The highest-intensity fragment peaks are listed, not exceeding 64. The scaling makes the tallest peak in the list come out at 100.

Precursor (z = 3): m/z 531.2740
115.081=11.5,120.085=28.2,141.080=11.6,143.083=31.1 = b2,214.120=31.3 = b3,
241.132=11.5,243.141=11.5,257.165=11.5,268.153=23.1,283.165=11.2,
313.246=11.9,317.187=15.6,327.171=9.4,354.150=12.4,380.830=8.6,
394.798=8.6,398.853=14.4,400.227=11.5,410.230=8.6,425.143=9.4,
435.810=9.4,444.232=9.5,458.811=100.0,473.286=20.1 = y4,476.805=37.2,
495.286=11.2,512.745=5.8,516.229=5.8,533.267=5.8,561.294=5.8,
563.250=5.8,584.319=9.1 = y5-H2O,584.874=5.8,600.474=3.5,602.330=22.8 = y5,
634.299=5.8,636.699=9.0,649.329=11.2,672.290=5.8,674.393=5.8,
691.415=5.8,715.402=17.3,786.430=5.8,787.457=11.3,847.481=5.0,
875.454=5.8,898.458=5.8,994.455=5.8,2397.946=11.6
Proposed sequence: AAAAFGTDTALEGLQR (high, 90%)
Monoisotopic mass: 1590.8002 Da | Mass error: -0.0 ppm | Matched intensity: 17% | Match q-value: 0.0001 | Protein: Alcohol dehydrogenase IV (Cgl3057, Q8NL91) | Observed mass: 1590.800 Da | Residues whose order the peaks leave open: A4-L11, G13-R16

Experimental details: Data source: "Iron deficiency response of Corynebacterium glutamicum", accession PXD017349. The analysed material came from Corynebacterium glutamicum ATCC 13032. Recorded for this sample: strain: ATCC 13032; genotype: wild type; material: cells; medium: glucose minimal medium; time: late exponential phase; treatment: regular iron; dose: 36 µM iron. Proteolysis was carried out with trypsin. Instrument for these spectra: TripleTOF 6600.